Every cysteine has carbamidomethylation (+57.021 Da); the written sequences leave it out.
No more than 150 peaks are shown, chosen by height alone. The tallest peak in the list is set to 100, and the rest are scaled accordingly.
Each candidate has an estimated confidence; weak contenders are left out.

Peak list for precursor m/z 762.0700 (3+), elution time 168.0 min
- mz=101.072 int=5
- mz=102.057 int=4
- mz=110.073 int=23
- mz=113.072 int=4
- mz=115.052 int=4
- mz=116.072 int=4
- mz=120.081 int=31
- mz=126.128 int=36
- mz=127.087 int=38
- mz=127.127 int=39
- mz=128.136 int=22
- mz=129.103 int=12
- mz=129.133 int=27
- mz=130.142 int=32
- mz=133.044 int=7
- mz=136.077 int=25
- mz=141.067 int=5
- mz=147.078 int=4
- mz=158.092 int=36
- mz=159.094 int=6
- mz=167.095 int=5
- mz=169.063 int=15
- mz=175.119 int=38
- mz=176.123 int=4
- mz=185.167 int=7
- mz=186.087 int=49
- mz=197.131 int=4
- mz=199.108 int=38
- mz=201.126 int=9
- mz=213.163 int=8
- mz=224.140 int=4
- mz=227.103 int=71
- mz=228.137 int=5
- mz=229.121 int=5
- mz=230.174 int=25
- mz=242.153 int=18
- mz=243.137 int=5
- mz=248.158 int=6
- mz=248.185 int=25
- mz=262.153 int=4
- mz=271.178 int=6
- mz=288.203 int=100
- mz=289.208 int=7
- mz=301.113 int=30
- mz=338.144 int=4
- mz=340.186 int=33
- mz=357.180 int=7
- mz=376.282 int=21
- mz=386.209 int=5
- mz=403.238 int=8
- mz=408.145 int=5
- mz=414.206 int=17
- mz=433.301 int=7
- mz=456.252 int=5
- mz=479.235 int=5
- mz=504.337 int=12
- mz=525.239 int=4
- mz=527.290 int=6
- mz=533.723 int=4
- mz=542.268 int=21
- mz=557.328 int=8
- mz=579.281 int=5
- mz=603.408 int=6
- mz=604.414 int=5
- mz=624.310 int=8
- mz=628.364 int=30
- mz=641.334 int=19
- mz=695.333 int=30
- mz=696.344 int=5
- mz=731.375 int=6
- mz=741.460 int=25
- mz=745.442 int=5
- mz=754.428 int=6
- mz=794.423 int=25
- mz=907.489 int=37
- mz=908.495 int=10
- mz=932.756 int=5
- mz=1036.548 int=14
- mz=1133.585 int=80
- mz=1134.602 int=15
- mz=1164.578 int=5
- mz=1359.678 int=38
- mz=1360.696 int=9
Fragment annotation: 175.119: y1 | 288.203: y2 | 695.333: y5 | 907.489: y7 | 1036.548: y8 | 1133.585: y9 | 1359.678: y11 | 186.087: b2 | 301.113: b3 | 414.206: b4 | 641.334: b6 | 271.178: y2-NH3 | 386.209: y3-NH3 | 169.063: b2-NH3 | 525.239: b5-NH3 | 624.310: b6-NH3 | 158.092: a2 | 199.108: int(PE-CO) | 227.103: int(PE) | 229.121: int(DL) | 340.186: int(PEL) | 357.180: int(DLQ) | 101.072: immonium Q | 102.057: immonium E | 136.077: immonium Y | 159.094: a2 M+1 | 176.123: y1 M+1 | 289.208: y2 M+1 | 908.495: y7 M+1
Best hit: NADLQVLK[Carbamyl]PEPELVYEDLR [90%]; alternatively [Carbamyl]-NADLQVLKPEPELVYEDLR [5%]
Same sequence; the site is what is uncertain.
Modifications: carbamylation on K8; Molecular formula: C101H162N26O34; Theoretical neutral mass: 2283.1747 Da; Precursor error: +5.9 ppm; Matched intensity: 53%; Species: Homo sapiens; Observed mass: 2283.188 Da

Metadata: This one is from Homo sapiens. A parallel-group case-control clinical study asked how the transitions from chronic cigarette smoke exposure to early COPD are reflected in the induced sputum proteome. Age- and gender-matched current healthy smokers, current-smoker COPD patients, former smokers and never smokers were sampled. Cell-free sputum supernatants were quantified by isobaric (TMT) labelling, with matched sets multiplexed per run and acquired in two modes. Sample details: material: induced sputum supernatant. The sample was digested using trypsin. The technique used to fragment the peptides was HCD.